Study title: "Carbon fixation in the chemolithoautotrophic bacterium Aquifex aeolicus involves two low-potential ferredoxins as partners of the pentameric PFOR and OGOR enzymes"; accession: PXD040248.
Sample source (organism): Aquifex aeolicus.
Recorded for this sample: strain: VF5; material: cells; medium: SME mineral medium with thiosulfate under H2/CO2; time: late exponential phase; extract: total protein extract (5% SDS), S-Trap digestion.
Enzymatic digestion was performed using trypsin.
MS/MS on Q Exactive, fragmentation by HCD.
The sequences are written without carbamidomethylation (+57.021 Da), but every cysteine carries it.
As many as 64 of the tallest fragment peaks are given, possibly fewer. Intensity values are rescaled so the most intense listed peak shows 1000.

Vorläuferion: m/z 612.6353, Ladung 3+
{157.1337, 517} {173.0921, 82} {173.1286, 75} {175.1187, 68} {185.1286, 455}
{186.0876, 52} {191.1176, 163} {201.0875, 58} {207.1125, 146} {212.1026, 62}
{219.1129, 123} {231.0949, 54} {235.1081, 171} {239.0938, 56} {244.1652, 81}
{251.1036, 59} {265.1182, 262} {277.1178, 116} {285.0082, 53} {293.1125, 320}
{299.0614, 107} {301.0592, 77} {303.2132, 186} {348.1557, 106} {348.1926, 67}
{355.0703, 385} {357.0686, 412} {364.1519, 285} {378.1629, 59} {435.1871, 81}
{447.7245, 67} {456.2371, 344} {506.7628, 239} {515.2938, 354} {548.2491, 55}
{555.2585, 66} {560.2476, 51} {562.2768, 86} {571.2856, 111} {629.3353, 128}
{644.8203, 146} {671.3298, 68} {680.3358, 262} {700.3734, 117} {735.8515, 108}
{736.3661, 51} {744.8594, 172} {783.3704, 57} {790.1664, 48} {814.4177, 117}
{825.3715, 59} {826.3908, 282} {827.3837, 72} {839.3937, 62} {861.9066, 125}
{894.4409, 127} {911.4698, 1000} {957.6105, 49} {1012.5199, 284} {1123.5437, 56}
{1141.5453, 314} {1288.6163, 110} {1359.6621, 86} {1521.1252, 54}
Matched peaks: 157.1337 = a(2), 173.0921 = int. EA-CO, 185.1286 = b(2), 186.0876 = int. NA, 191.1176 = int. AF-CO, 201.0875 = int. EA, 207.1125 = int. AY-CO, 212.1026 = int. PN, 219.1129 = int. AF, 235.1081 = int. AY, 265.1182 = int. YE-CO, 277.1178 = int. FE, 293.1125 = int. YE, 303.2132 = y(2), 348.1557 = int. EAF, 348.1926 = b(3), 364.1519 = int. AYE, 378.1629 = int. FET, 435.1871 = int. AYEA, 447.7245 = y(8)-NH3++, 456.2371 = y(8)++, 506.7628 = y(9)++, 515.2938 = y(4), 562.2768 = y(10)-H2O++, 571.2856 = y(10)++, 629.3353 = y(5), 644.8203 = y(11)++, 671.3298 = y(12)-H2O++, 680.3358 = y(12)++, 700.3734 = y(6), 735.8515 = y(13)-H2O++, 744.8594 = y(13)++, 814.4177 = y(7), 826.3908 = y(14)++, 861.9066 = y(15)++, 894.4409 = y(8)-NH3, 911.4698 = y(8), 1012.5199 = y(9), 1123.5437 = y(10)-H2O, 1141.5453 = y(10), 1288.6163 = y(11), 1359.6621 = y(12)
Peptide: IAYEAFETPNANPDRK (prob. 99%)
PTMs: none
Calculated monoisotopic mass: 1834.8850 Da
Error: -0.5 ppm
Intensity explained: 80%
Bond coverage: 13 of 15
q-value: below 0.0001
Measured neutral mass: 1834.884 Da
Residues whose order the peaks leave open: P13-D14, R15-K16